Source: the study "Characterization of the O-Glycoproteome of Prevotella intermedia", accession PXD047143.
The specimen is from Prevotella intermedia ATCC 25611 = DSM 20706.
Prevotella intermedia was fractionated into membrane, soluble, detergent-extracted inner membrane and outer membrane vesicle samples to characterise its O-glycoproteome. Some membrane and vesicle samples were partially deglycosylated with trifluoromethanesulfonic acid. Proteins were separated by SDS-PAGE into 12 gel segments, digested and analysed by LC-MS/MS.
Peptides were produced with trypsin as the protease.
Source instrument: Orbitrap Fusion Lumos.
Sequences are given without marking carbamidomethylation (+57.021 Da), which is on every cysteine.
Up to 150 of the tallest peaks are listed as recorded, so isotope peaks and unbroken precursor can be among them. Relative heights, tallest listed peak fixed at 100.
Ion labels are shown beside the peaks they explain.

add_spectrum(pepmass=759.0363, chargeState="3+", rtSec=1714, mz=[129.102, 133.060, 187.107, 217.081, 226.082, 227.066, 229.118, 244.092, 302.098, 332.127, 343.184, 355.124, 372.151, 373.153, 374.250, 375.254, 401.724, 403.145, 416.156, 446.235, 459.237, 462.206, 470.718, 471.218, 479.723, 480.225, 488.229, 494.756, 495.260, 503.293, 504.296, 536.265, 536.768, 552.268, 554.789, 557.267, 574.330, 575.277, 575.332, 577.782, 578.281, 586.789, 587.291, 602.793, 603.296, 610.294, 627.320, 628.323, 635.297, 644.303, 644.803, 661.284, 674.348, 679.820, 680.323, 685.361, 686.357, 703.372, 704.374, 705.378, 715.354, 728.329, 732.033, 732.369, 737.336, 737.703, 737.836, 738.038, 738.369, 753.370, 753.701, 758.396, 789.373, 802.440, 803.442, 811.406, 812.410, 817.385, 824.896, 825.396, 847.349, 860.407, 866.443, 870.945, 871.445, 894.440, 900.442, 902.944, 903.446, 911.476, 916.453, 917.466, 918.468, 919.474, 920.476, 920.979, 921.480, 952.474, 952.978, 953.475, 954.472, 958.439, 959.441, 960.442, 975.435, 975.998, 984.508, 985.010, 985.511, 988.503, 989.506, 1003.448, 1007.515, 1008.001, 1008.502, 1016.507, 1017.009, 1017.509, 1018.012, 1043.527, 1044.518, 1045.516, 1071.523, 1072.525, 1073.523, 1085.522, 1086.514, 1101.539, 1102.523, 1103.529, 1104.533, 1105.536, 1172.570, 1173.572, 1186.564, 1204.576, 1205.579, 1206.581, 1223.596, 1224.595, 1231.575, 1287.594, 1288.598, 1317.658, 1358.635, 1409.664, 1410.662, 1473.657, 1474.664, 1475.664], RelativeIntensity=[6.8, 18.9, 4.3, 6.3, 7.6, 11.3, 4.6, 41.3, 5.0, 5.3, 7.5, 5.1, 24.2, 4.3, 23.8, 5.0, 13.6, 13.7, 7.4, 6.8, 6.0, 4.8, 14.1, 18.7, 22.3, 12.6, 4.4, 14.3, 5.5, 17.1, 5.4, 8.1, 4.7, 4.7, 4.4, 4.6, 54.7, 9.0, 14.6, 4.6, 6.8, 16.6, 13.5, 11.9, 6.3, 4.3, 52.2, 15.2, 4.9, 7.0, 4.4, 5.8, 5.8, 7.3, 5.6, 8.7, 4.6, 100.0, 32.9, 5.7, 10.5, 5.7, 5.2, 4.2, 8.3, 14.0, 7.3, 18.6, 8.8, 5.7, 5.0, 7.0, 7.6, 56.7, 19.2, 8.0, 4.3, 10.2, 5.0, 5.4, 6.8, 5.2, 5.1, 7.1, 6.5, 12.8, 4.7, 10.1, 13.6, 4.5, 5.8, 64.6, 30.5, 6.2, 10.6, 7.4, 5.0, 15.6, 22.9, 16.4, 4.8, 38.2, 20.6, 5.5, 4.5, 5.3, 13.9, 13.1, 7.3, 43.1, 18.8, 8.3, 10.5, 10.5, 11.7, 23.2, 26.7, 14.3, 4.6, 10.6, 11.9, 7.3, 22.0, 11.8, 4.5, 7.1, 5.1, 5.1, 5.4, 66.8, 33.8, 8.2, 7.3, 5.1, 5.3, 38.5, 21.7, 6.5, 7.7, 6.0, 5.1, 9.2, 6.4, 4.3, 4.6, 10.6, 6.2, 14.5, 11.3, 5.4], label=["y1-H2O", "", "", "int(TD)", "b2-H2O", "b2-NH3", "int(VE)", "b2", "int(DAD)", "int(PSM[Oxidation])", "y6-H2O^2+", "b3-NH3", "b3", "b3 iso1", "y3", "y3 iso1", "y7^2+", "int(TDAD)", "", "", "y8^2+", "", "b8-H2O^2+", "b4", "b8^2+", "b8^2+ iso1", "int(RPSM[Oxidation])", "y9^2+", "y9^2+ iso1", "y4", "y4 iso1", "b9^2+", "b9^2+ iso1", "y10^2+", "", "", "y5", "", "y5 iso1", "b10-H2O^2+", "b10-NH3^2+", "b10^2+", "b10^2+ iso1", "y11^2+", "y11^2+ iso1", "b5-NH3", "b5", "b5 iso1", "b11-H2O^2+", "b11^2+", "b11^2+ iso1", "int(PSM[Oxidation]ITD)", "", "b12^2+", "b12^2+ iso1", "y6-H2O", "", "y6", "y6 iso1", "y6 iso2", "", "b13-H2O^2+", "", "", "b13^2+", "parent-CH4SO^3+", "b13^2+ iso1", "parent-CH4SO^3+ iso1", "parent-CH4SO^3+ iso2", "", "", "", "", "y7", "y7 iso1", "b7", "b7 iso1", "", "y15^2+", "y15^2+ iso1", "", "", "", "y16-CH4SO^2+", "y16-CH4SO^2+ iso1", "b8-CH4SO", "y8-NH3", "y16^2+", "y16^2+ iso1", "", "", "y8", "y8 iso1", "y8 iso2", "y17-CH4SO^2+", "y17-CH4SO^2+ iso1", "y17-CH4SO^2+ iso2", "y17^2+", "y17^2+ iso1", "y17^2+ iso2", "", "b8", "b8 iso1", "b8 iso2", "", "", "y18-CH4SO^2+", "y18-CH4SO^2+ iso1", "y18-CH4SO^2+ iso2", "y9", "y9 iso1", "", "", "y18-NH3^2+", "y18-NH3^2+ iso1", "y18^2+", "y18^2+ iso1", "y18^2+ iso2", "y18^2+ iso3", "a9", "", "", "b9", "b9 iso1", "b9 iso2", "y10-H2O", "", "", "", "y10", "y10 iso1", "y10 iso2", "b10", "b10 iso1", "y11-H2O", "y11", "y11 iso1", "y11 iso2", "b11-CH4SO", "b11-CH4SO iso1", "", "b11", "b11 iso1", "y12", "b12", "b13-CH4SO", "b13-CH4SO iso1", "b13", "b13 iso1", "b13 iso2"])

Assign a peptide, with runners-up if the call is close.
1. DQQVRPSM[Oxidation]ITDADVEAEARK, 99%

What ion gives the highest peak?
m/z 703.372 is labelled y6, which refers to the last 6 residues (EAEARK), charge 1+.

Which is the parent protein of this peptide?
Putative peptidyl-prolyl cis-trans isomerase (PIOMA14_I_1800, A0A0S3ULB6), residues 94 to 113; the same sequence is also encoded elsewhere (other genes: 11).

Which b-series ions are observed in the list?
b2, b3, b4, b5, b7, b8, b9, b10, b11, b12 and b13.

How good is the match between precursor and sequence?
Theoretical m/z = 759.0376, thus error = -1.7 ppm.